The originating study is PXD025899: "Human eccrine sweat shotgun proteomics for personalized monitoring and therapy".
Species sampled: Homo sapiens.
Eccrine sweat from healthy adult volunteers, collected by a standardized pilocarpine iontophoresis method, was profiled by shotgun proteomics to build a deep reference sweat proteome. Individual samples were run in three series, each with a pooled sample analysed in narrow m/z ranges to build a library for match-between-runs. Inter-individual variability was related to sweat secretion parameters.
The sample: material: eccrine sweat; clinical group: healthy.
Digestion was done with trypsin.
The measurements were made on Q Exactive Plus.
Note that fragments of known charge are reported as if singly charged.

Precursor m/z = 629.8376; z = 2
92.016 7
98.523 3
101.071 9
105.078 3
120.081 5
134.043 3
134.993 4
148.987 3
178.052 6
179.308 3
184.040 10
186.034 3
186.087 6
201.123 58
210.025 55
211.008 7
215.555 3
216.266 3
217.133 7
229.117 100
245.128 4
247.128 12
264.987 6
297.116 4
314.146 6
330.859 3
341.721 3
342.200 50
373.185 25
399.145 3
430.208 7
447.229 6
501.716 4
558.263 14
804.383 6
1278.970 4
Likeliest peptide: DILLPFQGQLD [99%]
PTMs: none; Elemental formula: C58H91N13O18; Share of listed intensity explained: 69%; Backbone bonds with an ion: 5 of 10; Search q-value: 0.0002; Source protein: Carboxypeptidase M (CPM, P14384); Residues: 391-401; Taxon: Homo sapiens; Observed mass: 1257.661 Da; Peptide ends: one end was not made by the enzyme; Order not fixed by the main ion series: D1-I2, P5-Q9
Peak annotations: {"y1": 134.043, "y2": 247.128, "y7": 804.383, "b2": 229.117, "b3": 342.200, "a2": 201.123, "internal-QG": 186.087, "internal-PF-CO": 217.133, "internal-PF": 245.128, "internal-QGQ": 314.146, "internal-PFQ": 373.185, "internal-PFQG": 430.208, "internal-PFQGQ": 558.263, "imm. Q": 101.071, "imm. F": 120.081}